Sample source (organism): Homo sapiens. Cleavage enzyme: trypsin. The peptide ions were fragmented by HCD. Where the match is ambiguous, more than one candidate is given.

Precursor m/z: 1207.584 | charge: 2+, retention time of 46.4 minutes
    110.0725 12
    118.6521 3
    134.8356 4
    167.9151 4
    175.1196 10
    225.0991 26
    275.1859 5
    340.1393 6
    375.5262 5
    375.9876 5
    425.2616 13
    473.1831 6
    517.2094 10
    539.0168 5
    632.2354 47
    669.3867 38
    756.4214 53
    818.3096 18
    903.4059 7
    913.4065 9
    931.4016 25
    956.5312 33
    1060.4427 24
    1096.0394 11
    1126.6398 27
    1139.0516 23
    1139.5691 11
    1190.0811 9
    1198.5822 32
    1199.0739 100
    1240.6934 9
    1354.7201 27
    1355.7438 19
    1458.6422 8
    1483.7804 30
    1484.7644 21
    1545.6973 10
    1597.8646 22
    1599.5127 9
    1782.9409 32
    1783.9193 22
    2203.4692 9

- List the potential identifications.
  1) HSYEDWLENNGLSISPFHIR | 99%

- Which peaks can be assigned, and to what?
  imm H 110.0725; y1 175.1196; b2 225.0991; y3 425.2616; b4 517.2094; b5 632.2354; y5 669.3867; y6 756.4214; b6 818.3096; a7 903.4059; b16-NH3 2+ 913.4065; b7 931.4016; y8 956.5312; b8 1060.4427; y10 1126.6398; y19 2+ 1139.0516; precursor-H2O 2+ 1198.5822; precursor-NH3 2+ 1199.0739; y11 1240.6934; y12 1354.7201; b12 1458.6422; y13 1483.7804; b13 1545.6973; y15 1782.9409